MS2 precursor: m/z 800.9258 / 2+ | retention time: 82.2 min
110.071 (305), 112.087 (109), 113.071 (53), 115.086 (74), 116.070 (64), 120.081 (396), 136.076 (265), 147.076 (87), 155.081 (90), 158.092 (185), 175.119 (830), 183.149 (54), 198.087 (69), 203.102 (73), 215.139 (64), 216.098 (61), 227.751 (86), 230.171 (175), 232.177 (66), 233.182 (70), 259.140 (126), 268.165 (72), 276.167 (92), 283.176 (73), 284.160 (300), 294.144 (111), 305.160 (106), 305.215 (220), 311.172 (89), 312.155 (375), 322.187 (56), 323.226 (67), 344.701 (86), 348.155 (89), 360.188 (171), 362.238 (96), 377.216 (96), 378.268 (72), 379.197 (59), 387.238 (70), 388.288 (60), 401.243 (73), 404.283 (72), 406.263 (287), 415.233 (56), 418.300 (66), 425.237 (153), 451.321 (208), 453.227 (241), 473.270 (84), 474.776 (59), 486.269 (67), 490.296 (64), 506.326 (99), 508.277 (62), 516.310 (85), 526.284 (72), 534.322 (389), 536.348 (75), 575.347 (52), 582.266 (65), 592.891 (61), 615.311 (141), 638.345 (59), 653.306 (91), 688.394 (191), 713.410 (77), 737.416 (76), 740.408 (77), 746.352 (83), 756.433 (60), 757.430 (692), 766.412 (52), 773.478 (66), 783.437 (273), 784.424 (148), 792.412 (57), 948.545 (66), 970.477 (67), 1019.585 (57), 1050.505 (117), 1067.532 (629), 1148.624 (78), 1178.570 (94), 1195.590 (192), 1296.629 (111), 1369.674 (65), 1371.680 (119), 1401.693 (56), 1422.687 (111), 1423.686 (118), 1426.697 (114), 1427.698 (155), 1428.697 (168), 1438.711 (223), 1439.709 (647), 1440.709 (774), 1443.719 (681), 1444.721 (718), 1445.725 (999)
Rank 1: [TMTpro]-TQPGLFAEMFR - almost certain
Elemental formula: C67[13C]7H114N16[15N]2O19S; Cleavages seen: 9 of 10; From protein: Phosphorylase b kinase regulatory subunit alpha, skeletal muscle isoform (PHKA1, P46020); Taxon: Homo sapiens; Precursor neutral mass: 1599.837 Da; Residues the ladder does not order: L5-F6
Peak identities: 175.119 y1, 322.187 y2, 453.227 y3, 582.266 y4, 653.306 y5, 970.477 y8, 1067.532 y9, 1195.590 y10, 406.263 b1, 534.322 b2, 688.394 b4, 948.545 b6, 1019.585 b7, 1148.624 b8, 158.092 y1-17, 305.160 y2-17, 1050.505 y9-17, 1178.570 y10-17, 516.310 b2-18, 378.268 a1, 506.326 a2, 792.412 p-17^2, 268.165 int PGL, 348.155 int FAE, 415.233 int PGLF, 486.269 int PGLFA, 615.311 int PGLFAE, 112.087 imm(R-17), 120.081 imm(F), 305.215 cleaved tag

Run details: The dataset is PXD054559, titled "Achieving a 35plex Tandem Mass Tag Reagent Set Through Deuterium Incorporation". The sample was taken from Homo sapiens. Sample conditions: material: cells. The protease used was trypsin. The data were collected using HCD fragmentation.